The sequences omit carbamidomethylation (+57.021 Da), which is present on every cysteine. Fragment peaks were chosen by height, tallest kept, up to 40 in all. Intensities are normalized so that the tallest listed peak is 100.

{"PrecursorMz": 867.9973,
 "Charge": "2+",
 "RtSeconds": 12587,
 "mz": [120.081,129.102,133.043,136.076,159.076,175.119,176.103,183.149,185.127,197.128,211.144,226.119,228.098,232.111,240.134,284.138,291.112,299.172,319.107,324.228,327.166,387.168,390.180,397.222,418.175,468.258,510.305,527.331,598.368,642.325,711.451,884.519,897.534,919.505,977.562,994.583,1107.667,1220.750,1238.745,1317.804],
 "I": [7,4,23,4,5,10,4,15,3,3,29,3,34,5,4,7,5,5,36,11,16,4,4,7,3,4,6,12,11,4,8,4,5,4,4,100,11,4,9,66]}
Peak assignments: imm C(cam) = 133.043, b2 = 159.076, y1 = 175.119, int PL-28 = 183.149, int LA = 185.127, int VP = 197.128, int PL = 211.144, int APA = 240.134, int PW = 284.138, a3 = 291.112, b3 = 319.107, int PLL = 324.228, a4 = 390.180, int LPW = 397.222, b4 = 418.175, int PWLA = 468.258, y5-17 = 510.305, y5 = 527.331, y6 = 598.368, y7 = 711.451, y8 = 897.534, y9-17 = 977.562, y9 = 994.583, y10 = 1107.667, y11 = 1220.750, y12 = 1317.804
Potential peptides:
1. TGCVPLLPWLAPAALR - high
Molecular formula: C81H131N21O19S
Calculated monoisotopic mass: 1733.9651 Da
Precursor error: +8.6 ppm
Protein's organism: Homo sapiens

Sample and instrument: Sample origin: Homo sapiens. Conditions of this sample: material: breast tumour tissue (FFPE) spiked with super-SILAC mix. Peptides were fragmented with HCD.